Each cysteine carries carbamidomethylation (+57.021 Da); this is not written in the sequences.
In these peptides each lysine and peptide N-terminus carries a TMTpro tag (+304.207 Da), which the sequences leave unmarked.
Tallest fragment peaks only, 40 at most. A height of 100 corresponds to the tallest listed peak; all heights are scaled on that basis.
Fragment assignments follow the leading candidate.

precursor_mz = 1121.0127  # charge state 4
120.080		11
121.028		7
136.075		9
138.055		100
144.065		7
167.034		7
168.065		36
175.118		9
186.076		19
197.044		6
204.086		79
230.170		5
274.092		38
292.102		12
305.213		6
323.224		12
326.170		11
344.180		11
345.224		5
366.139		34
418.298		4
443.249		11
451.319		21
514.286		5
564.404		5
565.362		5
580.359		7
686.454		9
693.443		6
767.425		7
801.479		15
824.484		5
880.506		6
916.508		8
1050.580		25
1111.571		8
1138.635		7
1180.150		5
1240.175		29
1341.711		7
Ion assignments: no ion series assigned
Top hit: not identified
Measured neutral mass: 4480.022 Da

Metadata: Organism: Homo sapiens. Proteins were subjected to digestion with trypsin. Run on Orbitrap Exploris 480, fragmented with HCD.